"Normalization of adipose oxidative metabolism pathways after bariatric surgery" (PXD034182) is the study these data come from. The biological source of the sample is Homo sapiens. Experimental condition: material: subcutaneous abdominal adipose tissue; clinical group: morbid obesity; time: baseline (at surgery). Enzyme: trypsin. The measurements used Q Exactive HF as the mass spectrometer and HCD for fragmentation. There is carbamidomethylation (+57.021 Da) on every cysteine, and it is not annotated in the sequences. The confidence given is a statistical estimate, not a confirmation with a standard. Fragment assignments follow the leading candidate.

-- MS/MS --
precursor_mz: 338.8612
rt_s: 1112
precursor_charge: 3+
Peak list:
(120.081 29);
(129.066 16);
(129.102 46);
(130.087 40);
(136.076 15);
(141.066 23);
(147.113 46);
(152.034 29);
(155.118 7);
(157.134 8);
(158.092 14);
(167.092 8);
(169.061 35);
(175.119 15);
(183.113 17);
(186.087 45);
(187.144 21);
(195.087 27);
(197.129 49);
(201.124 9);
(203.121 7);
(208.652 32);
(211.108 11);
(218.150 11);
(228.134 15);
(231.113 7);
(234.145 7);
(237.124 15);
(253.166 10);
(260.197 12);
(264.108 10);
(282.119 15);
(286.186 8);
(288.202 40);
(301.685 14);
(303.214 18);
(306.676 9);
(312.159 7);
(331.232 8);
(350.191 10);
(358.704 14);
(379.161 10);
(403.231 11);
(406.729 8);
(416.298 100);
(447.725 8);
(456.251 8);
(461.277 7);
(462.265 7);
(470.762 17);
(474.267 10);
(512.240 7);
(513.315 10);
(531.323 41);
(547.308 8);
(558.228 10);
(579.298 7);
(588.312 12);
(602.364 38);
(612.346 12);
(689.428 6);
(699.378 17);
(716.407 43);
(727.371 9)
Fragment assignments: no assignments
Peptide matches: none found